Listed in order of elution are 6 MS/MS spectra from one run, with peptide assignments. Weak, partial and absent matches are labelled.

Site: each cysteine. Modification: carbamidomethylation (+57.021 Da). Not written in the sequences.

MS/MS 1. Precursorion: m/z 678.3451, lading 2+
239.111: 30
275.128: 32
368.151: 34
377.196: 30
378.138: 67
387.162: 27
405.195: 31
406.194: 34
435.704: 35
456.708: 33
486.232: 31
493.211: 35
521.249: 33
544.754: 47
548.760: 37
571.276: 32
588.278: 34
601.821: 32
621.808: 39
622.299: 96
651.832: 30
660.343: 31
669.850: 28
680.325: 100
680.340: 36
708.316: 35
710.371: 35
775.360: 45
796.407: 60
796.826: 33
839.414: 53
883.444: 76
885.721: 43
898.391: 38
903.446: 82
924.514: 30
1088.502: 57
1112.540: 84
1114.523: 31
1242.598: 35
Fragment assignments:
775.360 y6
903.446 y7
571.276 y9^2+
1242.598 y10
621.808 y10^2+
710.371 b6
839.414 b7
1112.540 b9
387.162 y3-NH3
669.850 precursor-NH3^2+
Likeliest peptide: LTTHKEELCPK (firm)

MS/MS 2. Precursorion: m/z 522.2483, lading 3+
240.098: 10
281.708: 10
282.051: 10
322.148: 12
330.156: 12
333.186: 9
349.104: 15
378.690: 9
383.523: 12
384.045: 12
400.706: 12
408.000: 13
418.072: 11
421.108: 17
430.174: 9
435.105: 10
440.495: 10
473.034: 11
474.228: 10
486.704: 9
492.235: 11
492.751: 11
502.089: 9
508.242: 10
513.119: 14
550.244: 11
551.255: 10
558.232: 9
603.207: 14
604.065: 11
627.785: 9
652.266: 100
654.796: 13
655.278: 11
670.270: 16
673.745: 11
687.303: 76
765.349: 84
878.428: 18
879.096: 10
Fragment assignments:
492.235 y4
652.266 y5
765.349 y6
878.428 y7
550.244 b4
687.303 b5
474.228 y4-H2O
670.270 b5-NH3
Likeliest peptide: KEEYHILCDTTR (good)

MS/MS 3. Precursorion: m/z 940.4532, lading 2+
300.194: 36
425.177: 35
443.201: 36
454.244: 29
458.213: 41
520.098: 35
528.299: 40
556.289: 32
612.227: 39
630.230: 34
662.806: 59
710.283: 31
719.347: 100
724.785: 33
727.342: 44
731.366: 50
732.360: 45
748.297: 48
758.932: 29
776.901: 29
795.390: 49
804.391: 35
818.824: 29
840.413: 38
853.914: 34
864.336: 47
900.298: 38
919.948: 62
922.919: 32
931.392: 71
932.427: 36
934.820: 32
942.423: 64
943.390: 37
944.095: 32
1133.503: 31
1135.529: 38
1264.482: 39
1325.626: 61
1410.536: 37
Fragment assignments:
662.806 y11^2+
719.347 y12^2+
840.413 y14^2+
556.289 b5
Likeliest peptide: AEELIQQEHADQAEIR (good)

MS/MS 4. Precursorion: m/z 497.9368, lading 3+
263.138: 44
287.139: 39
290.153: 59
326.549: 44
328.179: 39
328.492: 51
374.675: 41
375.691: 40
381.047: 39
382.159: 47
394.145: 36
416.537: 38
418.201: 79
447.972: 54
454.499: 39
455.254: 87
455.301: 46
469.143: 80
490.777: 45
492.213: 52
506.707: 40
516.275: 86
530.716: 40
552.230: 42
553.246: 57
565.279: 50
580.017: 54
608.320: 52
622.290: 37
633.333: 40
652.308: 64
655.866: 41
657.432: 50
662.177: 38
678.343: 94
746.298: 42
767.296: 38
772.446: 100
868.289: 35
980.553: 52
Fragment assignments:
657.432 y7
772.446 y8
455.254 y9^2+
980.553 y10
490.777 y10^2+
418.201 b8^2+
633.333 int(PVEVAH)
Likeliest peptide: SPVEVAHDVLAAVGK (good)

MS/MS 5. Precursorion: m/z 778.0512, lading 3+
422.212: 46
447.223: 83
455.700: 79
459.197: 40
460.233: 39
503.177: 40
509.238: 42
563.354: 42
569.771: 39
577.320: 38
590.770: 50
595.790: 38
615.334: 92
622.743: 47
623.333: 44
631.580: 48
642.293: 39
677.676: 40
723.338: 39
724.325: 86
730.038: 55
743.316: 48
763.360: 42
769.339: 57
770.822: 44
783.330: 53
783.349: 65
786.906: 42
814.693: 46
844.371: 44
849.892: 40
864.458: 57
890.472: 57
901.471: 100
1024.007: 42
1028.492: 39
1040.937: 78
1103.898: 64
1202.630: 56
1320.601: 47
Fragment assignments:
890.472 y8
615.334 y11^2+
1024.007 y19^2+
844.371 b8
786.906 y15-NH3^2+
Likeliest peptide: GEVPCTVTTASPLEEATLSELK (tentative)

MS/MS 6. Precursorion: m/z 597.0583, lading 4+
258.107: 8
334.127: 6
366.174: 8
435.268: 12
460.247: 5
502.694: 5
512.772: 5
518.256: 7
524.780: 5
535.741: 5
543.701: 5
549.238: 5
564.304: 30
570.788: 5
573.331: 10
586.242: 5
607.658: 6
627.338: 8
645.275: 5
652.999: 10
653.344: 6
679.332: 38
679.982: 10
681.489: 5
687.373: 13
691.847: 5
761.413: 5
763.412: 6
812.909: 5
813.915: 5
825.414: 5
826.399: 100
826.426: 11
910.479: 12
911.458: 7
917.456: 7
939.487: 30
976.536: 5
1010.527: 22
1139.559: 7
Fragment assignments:
460.247 y4
573.331 y5
687.373 y6
911.458 y8
512.772 y9^2+
1139.559 y10
910.479 y16^2+
652.999 y17^3+
Likeliest peptide: SLLDHPVLEELDLSHNLIGDR (good)

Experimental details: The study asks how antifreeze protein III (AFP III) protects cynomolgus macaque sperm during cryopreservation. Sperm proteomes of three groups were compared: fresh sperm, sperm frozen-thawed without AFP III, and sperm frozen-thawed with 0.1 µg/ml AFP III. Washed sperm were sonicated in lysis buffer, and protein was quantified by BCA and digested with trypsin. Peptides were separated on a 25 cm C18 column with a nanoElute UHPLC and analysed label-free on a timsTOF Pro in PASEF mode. Sample details: organism: Macaca fascicularis; material: sperm. Digestion protease: trypsin. Source instrument: timsTOF Pro.